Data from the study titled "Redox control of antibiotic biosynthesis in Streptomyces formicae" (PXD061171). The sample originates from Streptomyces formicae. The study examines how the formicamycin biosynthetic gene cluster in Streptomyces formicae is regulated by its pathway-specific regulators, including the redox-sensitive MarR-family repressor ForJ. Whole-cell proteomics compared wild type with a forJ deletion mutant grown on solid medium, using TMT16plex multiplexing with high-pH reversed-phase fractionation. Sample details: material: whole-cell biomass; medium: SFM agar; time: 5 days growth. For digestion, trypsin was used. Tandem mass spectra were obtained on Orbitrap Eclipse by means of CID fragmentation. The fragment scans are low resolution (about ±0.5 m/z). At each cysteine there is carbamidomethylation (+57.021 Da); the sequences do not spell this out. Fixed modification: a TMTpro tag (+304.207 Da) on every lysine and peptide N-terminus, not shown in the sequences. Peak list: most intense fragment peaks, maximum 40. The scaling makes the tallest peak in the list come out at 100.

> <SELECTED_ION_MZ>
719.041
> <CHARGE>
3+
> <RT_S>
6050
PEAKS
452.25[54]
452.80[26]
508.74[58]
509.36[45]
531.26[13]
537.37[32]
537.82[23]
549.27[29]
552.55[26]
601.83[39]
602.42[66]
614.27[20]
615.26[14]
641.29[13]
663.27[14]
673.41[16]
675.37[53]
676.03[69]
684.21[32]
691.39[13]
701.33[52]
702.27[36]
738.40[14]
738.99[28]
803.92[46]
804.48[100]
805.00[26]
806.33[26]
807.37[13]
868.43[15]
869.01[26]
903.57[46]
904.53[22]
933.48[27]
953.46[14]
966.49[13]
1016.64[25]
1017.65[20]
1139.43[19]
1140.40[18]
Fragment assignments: y5 (549.27); y8 +SGI (806.33); y9 +F (953.46); y11 +GE (1139.43); b4 (691.39); b5 +I (804.48); b6 +V (903.57); b7 +L (1016.64); b9 2+ +GE (601.83); b10 2+ +F (675.37); b13 2+ +SGI (803.92); b14 2+ +E (868.43); b15 2+ +E (933.48); y7-H2O (701.33); b4-H2O (673.41); b12-H2O 2+ (738.40); y8 isotope (807.37); b6 isotope (904.53); b7 isotope (1017.65)
Putative peptide: EIGSIVLGEFSGIEEGQS [90%]
Modified residues: only the fixed ones
Monoisotopic mass: 2154.1017 Da
Cleavages seen: 9 of 17
Taxon: Streptomyces formicae
Peptide ends: one end was not made by the enzyme
Order not fixed by the main ion series: E1-S4, G8-E9, S11-I13, G16-S18